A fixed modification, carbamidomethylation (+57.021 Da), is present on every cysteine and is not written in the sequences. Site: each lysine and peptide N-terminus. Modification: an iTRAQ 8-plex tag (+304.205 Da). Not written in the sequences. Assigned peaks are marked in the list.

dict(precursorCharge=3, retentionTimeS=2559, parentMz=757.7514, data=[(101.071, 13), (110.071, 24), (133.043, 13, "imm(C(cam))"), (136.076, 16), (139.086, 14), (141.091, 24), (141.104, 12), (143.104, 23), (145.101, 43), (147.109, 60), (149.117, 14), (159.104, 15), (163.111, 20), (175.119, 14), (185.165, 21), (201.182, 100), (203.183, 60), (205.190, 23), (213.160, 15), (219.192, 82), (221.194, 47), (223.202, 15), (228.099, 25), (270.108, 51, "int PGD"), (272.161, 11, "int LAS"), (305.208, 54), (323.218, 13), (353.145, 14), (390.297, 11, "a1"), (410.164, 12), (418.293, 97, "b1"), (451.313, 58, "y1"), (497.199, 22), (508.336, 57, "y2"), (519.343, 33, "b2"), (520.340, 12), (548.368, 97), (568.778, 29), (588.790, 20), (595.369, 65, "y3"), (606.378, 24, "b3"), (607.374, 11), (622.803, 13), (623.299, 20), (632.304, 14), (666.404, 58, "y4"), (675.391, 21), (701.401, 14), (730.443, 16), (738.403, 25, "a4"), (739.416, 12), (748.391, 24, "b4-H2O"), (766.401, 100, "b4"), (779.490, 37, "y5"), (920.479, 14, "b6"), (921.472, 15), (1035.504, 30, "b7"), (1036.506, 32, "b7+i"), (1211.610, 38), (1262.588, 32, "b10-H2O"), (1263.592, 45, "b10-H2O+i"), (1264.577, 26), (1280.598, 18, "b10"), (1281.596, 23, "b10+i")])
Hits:
* LTSCPGDTGSLVLASGK: confident
Error: -3.4 ppm
Matched intensity: 43%
Cleavages seen: 12 of 16
Protein match: Glucosidase alpha, neutral C (GANC, A0A452FV71)
Precursor neutral mass: 2270.232 Da

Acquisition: The sample material stems from Capra hircus. Experimental condition: strain: Anhui white goat; material: ovary; itraq mix: prepubertal and pubertal ovaries. Protease: trypsin. Mass spectrometer: Q Exactive HF.